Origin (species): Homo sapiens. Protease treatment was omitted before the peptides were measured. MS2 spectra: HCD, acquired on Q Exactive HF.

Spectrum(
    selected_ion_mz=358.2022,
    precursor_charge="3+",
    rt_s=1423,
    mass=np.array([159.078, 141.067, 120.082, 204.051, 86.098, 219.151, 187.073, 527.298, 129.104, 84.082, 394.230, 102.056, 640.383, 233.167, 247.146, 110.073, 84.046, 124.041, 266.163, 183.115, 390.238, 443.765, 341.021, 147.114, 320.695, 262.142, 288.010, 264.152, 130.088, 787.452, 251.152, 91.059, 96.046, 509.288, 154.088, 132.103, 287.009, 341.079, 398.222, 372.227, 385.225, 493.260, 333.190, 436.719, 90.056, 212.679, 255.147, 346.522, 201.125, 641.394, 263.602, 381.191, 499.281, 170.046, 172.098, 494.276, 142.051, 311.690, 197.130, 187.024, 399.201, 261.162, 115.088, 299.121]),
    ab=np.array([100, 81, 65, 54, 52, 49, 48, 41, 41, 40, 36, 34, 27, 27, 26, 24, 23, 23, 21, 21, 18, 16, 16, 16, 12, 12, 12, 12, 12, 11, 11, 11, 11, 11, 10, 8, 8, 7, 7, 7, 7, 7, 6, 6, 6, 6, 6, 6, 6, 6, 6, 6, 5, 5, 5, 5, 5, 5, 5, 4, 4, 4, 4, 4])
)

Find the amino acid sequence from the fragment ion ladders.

Neutral mass 1071.585 Da (precursor m/z 358.2022, 3+).

From a start of water plus a proton (19.018), the y ions read from the C-terminal end:
y1 147.114: +128.096 = K
y2 262.142: +115.028 = D
y3 390.238: +128.096 = K
y4 527.298: +137.060 = H
y5 640.383: +113.085 = L/I
y6 787.452: +147.069 = F
From the final y ion to the full peptide (MH+): 285.14 = maybe E + R, or V + W; order not shown

Partial sequence: [gap 285.14]FLHKDK. Read L as L or I.

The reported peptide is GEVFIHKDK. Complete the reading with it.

The gap of 285.14 is GEV, calculated 285.132.
The whole peptide comes to 1071.571 Da, against 1071.585 measured.

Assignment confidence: 99%
Peak identities: Imm-E-H2O = 84.046 | Imm-K-NH3 = 84.082 | Imm-L/I = 86.098 | Imm-E = 102.056 | Imm-H = 110.073 | Imm-F = 120.082 | y(1)-H2O = 129.104 | y(1)-NH3 = 130.088 | y(1) = 147.114 | a(2) = 159.078 | b(2) = 187.073 | VF-CO internal = 219.151 | FI-CO internal = 233.167 | VF internal = 247.146 | IH internal = 251.152 | y(4)-H2O++ = 255.147 | FI internal = 261.162 | y(2) = 262.142 | y(4)++ = 264.152 | HK internal = 266.163 | y(5)-H2O++ = 311.690 | y(5)++ = 320.695 | y(3)-H2O = 372.227 | HKD internal = 381.191 | y(6)-H2O++ = 385.225 | y(3) = 390.238 | y(6)++ = 394.230 | FIH internal = 398.222 | y(7)++ = 443.765 | IHKD internal = 494.276 | y(8)-H2O++ = 499.281 | y(4)-H2O = 509.288 | y(4) = 527.298 | y(5) = 640.383 | y(5) isotope = 641.394 | y(6) = 787.452